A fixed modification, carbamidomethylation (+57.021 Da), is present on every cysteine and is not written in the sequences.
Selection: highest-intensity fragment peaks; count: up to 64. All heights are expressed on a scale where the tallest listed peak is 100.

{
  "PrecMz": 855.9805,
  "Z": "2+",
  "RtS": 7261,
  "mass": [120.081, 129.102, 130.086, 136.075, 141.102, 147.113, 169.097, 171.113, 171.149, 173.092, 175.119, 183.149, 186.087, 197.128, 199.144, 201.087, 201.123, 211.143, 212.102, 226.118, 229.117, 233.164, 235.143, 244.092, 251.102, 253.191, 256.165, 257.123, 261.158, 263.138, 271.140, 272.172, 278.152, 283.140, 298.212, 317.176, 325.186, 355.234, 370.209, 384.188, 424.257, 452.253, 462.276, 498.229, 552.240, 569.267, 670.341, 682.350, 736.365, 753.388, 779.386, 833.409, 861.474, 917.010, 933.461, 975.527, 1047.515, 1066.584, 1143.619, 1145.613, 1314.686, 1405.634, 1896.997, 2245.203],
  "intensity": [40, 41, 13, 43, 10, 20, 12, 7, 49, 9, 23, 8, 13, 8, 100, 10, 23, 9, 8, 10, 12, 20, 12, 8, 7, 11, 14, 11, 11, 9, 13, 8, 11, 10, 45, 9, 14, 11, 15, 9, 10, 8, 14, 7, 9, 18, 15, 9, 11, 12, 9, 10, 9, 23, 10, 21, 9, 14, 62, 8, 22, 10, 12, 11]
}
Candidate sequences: {"VVVVGNPANTNALALMK": 0.99}
Modifications: none
Formula: C75H131N21O22S
Calculated monoisotopic mass: 1709.9498 Da
Intensity explained: 47%
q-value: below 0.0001
Measured neutral mass: 1709.946 Da
Order not fixed by the main ion series: G5-N6, P7-A8, N9-L13, A14-L15
Assigned peaks:
| m/z | ion |
|---|---|
| 199.144 | b2 |
| 1143.619 | y11 |
| 171.149 | a2 |
| 298.212 | b3 |
| 129.102 | y1-H2O |
| 1314.686 | y13 |
| 975.527 | y9 |
| 147.113 | y1 |
| 569.267 | internal PANTNA |
| 370.209 | internal VVGN |
| 256.165 | internal VVG |
| 462.276 | y4 |
| 271.140 | internal VGN |
| 130.086 | y1-NH3 |
| 278.152 | y2 |
| 355.234 | internal VVVG |
| 283.140 | internal NPA |
| 384.188 | internal PANT |
| 498.229 | internal PANTN |

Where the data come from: The origin of the sample is Schistosoma mansoni. Proteins were subjected to digestion with trypsin.